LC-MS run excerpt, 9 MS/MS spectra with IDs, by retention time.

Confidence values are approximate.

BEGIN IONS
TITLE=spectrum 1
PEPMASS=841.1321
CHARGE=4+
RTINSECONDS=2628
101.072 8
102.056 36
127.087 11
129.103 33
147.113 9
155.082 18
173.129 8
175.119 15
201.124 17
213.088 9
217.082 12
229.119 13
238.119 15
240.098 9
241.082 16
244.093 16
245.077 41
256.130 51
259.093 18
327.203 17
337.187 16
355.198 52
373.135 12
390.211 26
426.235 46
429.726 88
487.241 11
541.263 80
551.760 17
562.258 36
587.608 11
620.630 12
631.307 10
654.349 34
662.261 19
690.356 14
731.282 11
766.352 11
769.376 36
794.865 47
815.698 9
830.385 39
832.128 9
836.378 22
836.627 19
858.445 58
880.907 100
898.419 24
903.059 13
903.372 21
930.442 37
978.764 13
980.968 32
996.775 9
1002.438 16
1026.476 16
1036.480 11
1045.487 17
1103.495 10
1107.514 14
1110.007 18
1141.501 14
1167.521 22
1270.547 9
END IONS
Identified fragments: {"175.12": "y_1+", "390.21": "y_3+", "562.26": "y_5+", "690.36": "y_6+", "858.45": "y_8+", "429.73": "y_8++", "487.24": "y_9++", "551.76": "y_10++", "766.35": "y_14++", "794.87": "y_15++", "830.39": "y_16++", "880.91": "y_17++", "587.61": "y_17+++", "930.44": "y_18++", "620.63": "y_18+++", "980.97": "y_19++", "1045.49": "y_20++", "1110.01": "y_21++", "1167.52": "y_22++", "978.76": "y_27+++", "1002.44": "y_28+++", "1036.48": "y_20-H2O++", "240.10": "b_3-H2O+", "836.63": "p-H2O++++", "173.13": "int(TV-CO)", "201.12": "int(TV)", "213.09": "int(DP)", "217.08": "int(DE-CO)", "229.12": "int(DL)", "241.08": "int(EE-H2O)", "244.09": "int(QD)", "245.08": "int(DE)", "259.09": "int(EE)", "373.14": "int(DEQ)", "101.07": "imm(Q)", "102.06": "imm(E)"}
Potential peptides:
  [Acetyl]-GGTVADLDEQDEETVTAGGKEDEDPAKGDQSR - 90%

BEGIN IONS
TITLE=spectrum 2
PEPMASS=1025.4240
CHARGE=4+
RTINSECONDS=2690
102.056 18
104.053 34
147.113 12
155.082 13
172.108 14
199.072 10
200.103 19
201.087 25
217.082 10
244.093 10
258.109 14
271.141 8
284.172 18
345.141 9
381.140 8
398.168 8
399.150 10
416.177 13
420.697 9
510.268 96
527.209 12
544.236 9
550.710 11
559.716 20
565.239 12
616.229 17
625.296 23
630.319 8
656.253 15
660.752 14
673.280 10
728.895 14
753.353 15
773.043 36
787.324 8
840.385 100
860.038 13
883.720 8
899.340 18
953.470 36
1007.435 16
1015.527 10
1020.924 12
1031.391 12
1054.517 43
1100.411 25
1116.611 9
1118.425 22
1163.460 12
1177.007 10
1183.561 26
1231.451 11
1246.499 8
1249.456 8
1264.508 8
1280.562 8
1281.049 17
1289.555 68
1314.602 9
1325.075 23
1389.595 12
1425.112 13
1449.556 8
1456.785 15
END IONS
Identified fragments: {"147.11": "y_1+", "284.17": "y_2+", "510.27": "y_4+", "625.30": "y_5+", "753.35": "y_6+", "840.39": "y_7+", "420.70": "y_7++", "953.47": "y_8+", "1054.52": "y_9+", "1183.56": "y_10+", "1314.60": "y_11+", "1007.44": "y_17++", "1289.56": "y_22++", "860.04": "y_22+++", "1325.08": "y_23++", "883.72": "y_23+++", "1389.60": "y_24++", "1425.11": "y_25++", "200.10": "b_2+", "416.18": "b_4+", "544.24": "b_5+", "673.28": "b_6+", "787.32": "b_7+", "1031.39": "b_9+", "1118.43": "b_10+", "1249.46": "b_11+", "1449.56": "b_13+", "1281.05": "y_22-NH3++", "398.17": "b_4-H2O+", "399.15": "b_4-NH3+", "527.21": "b_5-NH3+", "656.25": "b_6-NH3+", "899.34": "b_8-NH3+", "1100.41": "b_10-H2O+", "1231.45": "b_11-H2O+", "172.11": "a_2+", "1020.92": "p-NH3++++", "199.07": "int(SE-H2O)", "201.09": "int(AE)", "217.08": "int(SE)", "244.09": "int(EN)", "258.11": "int(EQ)", "345.14": "int(SEQ)", "565.24": "int(PESNH)", "102.06": "imm(E)", "104.05": "imm(M)"}
Potential peptides:
  QASEQENEDSMAEAPESNHPEDQETMETISQDPEHK selected as M+1 - 90%

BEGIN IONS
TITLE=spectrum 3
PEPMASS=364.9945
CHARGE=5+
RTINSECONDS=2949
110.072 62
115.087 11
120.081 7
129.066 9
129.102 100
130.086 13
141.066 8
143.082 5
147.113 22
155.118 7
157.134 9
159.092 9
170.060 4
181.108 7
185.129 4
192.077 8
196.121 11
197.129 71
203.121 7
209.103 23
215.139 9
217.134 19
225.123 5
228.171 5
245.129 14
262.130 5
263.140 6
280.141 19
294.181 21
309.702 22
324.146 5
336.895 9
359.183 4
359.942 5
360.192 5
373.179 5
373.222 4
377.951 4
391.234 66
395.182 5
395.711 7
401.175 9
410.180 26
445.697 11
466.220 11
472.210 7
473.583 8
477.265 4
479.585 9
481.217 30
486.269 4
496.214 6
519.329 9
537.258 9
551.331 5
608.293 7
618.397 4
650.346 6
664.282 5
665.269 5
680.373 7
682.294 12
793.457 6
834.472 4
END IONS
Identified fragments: {"147.11": "y_1+", "294.18": "y_2+", "391.23": "y_3+", "196.12": "y_3++", "519.33": "y_4+", "618.40": "y_5+", "309.70": "y_5++", "834.47": "y_7+", "486.27": "y_8++", "650.35": "y_11++", "479.59": "y_12+++", "129.10": "y_1-H2O+", "130.09": "y_1-NH3+", "373.22": "y_3-H2O+", "477.27": "y_8-H2O++", "225.12": "b_2-H2O+", "215.14": "a_2+", "280.14": "int(AAH)", "395.18": "int(AHW)", "466.22": "int(AAHW)", "110.07": "imm(H)", "120.08": "imm(F)", "159.09": "imm(W)"}
Potential peptides:
  ELAAHWAAHTDVKPFK - 99%

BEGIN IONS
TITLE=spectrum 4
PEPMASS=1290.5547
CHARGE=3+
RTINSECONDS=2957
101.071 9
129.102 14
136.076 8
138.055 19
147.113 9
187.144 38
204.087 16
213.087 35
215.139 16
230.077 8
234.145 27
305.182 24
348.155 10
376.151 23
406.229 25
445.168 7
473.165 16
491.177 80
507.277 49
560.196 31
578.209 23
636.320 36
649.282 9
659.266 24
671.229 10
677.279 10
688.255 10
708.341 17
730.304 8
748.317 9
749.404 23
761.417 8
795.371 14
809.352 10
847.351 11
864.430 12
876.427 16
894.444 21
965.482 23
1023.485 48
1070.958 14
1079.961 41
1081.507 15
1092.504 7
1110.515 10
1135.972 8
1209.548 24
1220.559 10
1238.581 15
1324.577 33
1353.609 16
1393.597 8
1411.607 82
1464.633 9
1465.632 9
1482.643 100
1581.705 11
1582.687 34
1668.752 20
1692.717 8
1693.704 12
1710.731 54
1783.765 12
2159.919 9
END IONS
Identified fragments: {"147.11": "y_1+", "234.15": "y_2+", "305.18": "y_3+", "406.23": "y_4+", "507.28": "y_5+", "636.32": "y_6+", "749.40": "y_7+", "864.43": "y_8+", "965.48": "y_9+", "1209.55": "y_11+", "1324.58": "y_12+", "1411.61": "y_13+", "1482.64": "y_14+", "1581.71": "y_15+", "1668.75": "y_16+", "1783.77": "y_17+", "1079.96": "y_20++", "215.14": "b_2+", "708.34": "b_6+", "795.37": "b_7+", "894.44": "b_8+", "1023.49": "b_9+", "1110.52": "b_10+", "1238.58": "b_11+", "1353.61": "b_12+", "1710.73": "b_15+", "129.10": "y_1-H2O+", "1393.60": "y_13-H2O+", "1464.63": "y_14-H2O+", "1070.96": "y_20-H2O++", "876.43": "b_8-H2O+", "1092.50": "b_10-H2O+", "1220.56": "b_11-H2O+", "1692.72": "b_15-H2O+", "1693.70": "b_15-NH3+", "847.35": "b_15-NH3++", "187.14": "a_2+", "213.09": "int(PD)", "230.08": "int(DN)", "376.15": "int(PDY)", "445.17": "int(SQDN)", "473.17": "int(QDND)", "491.18": "int(PDYD)", "578.21": "int(PDYDS)", "677.28": "int(PDYDSV)", "101.07": "imm(Q)", "136.08": "imm(Y)", "1465.63": "y_14-H2O+ isotope"}
Potential peptides:
  TINNQHSVESQDNDQPDYDSVASDEDTDLETTASK selected as M+1 - 90%

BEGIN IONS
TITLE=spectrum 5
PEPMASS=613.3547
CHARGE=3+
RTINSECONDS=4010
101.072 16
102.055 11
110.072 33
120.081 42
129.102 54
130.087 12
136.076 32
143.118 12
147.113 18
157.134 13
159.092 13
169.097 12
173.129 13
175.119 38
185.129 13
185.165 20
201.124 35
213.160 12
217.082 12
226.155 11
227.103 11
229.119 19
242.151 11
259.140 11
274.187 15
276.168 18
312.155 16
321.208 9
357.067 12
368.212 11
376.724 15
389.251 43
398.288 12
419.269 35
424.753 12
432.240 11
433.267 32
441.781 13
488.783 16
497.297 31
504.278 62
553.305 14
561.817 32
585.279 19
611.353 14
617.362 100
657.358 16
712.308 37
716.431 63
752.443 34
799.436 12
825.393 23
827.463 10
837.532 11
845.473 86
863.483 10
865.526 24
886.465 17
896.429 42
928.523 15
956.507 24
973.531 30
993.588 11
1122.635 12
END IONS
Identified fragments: {"175.12": "y_1+", "276.17": "y_2+", "389.25": "y_3+", "504.28": "y_4+", "617.36": "y_5+", "716.43": "y_6+", "845.47": "y_7+", "973.53": "y_8+", "398.29": "b_3+", "752.44": "b_6+", "376.72": "b_6++", "865.53": "b_7+", "433.27": "b_7++", "993.59": "b_8+", "497.30": "b_8++", "1122.64": "b_9+", "561.82": "b_9++", "611.35": "b_10++", "259.14": "y_2-NH3+", "827.46": "y_7-H2O+", "956.51": "y_8-NH3+", "368.21": "b_6-NH3++", "424.75": "b_7-NH3++", "488.78": "b_8-NH3++", "553.31": "b_9-NH3++", "837.53": "a_7+", "185.17": "int(VL-CO)", "201.12": "int(EV-CO)", "213.16": "int(VL)", "227.10": "int(PE)", "229.12": "int(EV)", "242.15": "int(QL)", "101.07": "imm(Q)", "102.06": "imm(E)"}
Potential peptides:
  LKRPEQLQEVLDITR - 99%

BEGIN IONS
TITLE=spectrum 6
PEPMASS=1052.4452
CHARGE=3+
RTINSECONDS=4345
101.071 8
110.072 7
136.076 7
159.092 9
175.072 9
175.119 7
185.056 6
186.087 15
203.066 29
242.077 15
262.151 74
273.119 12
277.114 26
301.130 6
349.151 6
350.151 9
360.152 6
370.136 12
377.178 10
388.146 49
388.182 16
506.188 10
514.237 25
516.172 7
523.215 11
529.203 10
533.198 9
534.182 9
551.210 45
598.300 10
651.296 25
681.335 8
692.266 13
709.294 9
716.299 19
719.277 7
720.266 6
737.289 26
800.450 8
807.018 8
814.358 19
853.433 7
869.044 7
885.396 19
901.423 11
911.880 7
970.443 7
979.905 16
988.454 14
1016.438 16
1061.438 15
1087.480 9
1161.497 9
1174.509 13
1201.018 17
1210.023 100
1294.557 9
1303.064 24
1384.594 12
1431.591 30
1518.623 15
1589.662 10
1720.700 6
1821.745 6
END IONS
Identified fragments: {"175.12": "y_1+", "262.15": "y_2+", "377.18": "y_3+", "514.24": "y_4+", "651.30": "y_5+", "814.36": "y_6+", "885.40": "y_7+", "1016.44": "y_8+", "1087.48": "y_9+", "1174.51": "y_10+", "1431.59": "y_12+", "716.30": "y_12++", "1518.62": "y_13+", "1589.66": "y_14+", "1720.70": "y_15+", "1821.75": "y_16+", "979.91": "y_17++", "1061.44": "y_18++", "1161.50": "y_20++", "1210.02": "y_21++", "1303.06": "y_22++", "1384.59": "y_23++", "203.07": "b_2+", "388.15": "b_4+", "551.21": "b_5+", "737.29": "b_6+", "360.15": "y_3-NH3+", "1201.02": "y_21-H2O++", "1294.56": "y_22-NH3++", "185.06": "b_2-H2O+", "242.08": "b_3-H2O+", "370.14": "b_4-H2O+", "533.20": "b_5-H2O+", "534.18": "b_5-NH3+", "719.28": "b_6-H2O+", "720.27": "b_6-NH3+", "175.07": "a_2+", "523.22": "a_5+", "709.29": "a_6+", "186.09": "int(GQ)", "273.12": "int(SGQ)", "301.13": "int(YH)", "349.15": "int(GQY)", "350.15": "int(YW)", "598.30": "int(PSIYH)", "101.07": "imm(Q)", "110.07": "imm(H)", "136.08": "imm(Y)", "159.09": "imm(W)"}
Potential peptides:
  DSGQYWPSIYHTMASPC[Carbamidomethyl]SAMAYHHDSR - 99%

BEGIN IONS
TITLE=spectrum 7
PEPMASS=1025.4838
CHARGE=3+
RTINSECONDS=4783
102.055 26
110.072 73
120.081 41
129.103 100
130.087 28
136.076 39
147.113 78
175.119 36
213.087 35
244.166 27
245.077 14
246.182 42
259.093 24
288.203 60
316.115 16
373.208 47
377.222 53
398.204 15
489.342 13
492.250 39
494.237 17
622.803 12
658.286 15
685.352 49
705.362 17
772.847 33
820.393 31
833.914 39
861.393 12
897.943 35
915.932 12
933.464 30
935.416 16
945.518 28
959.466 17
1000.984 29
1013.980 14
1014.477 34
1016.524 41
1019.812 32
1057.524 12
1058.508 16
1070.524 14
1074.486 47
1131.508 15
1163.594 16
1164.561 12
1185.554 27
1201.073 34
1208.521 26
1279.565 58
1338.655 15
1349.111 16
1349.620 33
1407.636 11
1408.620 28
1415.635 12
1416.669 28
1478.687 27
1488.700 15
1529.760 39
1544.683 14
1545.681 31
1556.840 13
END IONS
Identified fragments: {"147.11": "y_1+", "246.18": "y_2+", "377.22": "y_3+", "492.25": "y_4+", "705.36": "y_6+", "820.39": "y_7+", "935.42": "y_8+", "1208.52": "y_10+", "1279.57": "y_11+", "1407.64": "y_12+", "1544.68": "y_13+", "772.85": "y_13++", "1164.56": "y_21++", "1013.98": "b_19++", "1070.52": "b_20++", "1185.55": "b_22++", "1349.62": "b_25++", "129.10": "y_1-H2O+", "130.09": "y_1-NH3+", "658.29": "b_6-H2O+", "1019.81": "p-NH3+++", "110.07": "imm(H)", "136.08": "imm(Y)"}
Potential peptides:
  [Acetyl]-GADINYANVDGLTALHQAC[Carbamidomethyl]IDDNVDMVK - 90%

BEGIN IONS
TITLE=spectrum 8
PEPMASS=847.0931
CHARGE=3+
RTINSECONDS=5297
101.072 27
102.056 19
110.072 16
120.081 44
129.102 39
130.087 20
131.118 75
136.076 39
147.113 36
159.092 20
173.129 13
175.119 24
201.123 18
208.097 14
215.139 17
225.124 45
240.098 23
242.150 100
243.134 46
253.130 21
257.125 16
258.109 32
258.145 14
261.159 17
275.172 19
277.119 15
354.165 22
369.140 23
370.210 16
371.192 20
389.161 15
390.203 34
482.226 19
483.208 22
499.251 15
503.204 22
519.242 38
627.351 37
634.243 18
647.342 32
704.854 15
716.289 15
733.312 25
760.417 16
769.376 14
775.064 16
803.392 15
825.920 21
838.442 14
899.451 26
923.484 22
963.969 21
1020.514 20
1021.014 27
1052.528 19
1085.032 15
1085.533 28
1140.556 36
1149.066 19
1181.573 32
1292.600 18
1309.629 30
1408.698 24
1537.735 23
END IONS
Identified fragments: {"147.11": "y_1+", "275.17": "y_2+", "519.24": "y_4+", "647.34": "y_5+", "760.42": "y_6+", "923.48": "y_7+", "1052.53": "y_8+", "1181.57": "y_9+", "1309.63": "y_10+", "1408.70": "y_11+", "704.85": "y_11++", "1537.74": "y_12+", "769.38": "y_12++", "825.92": "y_13++", "899.45": "y_14++", "963.97": "y_15++", "1020.51": "y_16++", "1085.03": "y_17++", "1149.07": "y_18++", "242.15": "b_2+", "370.21": "b_3+", "499.25": "b_4+", "129.10": "y_1-H2O+", "130.09": "y_1-NH3+", "258.15": "y_2-NH3+", "1292.60": "y_10-NH3+", "1140.56": "y_18-NH3++", "225.12": "b_2-NH3+", "482.23": "b_4-NH3+", "215.14": "int(EL-CO)", "240.10": "int(QE-H2O)", "243.13": "int(EL)", "257.13": "int(QQ)", "258.11": "int(QE)", "261.16": "int(FL)", "277.12": "int(EF)", "371.19": "int(QEL)", "390.20": "int(LEF)", "101.07": "imm(Q)", "102.06": "imm(E)", "120.08": "imm(F)", "136.08": "imm(Y)", "1021.01": "y_16++ isotope", "1085.53": "y_17++ isotope"}
Potential peptides:
  LQQELEFLEVQEEYIKDEQK selected as M+1 - 90%

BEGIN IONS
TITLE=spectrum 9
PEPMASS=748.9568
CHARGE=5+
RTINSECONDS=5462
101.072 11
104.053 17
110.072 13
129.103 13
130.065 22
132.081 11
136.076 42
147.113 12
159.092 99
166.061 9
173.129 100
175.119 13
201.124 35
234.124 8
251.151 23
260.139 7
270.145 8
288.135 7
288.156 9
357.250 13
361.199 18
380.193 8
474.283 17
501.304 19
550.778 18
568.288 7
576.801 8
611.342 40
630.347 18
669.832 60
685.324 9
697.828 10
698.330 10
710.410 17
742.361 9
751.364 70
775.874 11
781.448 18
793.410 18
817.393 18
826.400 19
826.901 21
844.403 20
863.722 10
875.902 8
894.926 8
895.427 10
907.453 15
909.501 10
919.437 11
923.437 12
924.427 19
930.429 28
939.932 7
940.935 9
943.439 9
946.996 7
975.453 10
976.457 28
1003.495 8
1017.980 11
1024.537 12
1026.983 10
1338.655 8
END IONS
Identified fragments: {"175.12": "y_1+", "361.20": "y_2+", "474.28": "y_3+", "611.34": "y_4+", "710.41": "y_5+", "781.45": "y_6+", "909.50": "y_7+", "1024.54": "y_8+", "576.80": "y_9++", "1338.66": "y_11+", "669.83": "y_11++", "751.36": "y_12++", "844.40": "y_13++", "894.93": "y_14++", "251.15": "b_2+", "380.19": "b_3+", "923.44": "b_7+", "697.83": "b_11++", "775.87": "b_13++", "826.40": "b_14++", "919.44": "b_15++", "976.46": "b_16++", "1026.98": "b_17++", "568.29": "y_9-NH3++", "943.44": "y_15-NH3++", "742.36": "b_6-H2O+", "817.39": "b_14-H2O++", "1017.98": "b_17-H2O++", "260.14": "int(TW-CO)", "288.14": "int(TW)", "101.07": "imm(Q)", "110.07": "imm(H)", "136.08": "imm(Y)", "159.09": "imm(W)", "698.33": "b_11++ isotope", "826.90": "b_14++ isotope", "895.43": "y_14++ isotope"}
Potential peptides:
  IHEDKHYPC[Carbamidomethyl]TLVGTWNTWYGEQDQAVHLWR selected as M+1 - 90%

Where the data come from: Organism: Homo sapiens. Conditions of this sample: material: bladder tissue; method: LC-MS/MS, Q Exactive HF. The enzyme used for digestion was trypsin. Fragmentation | HCD.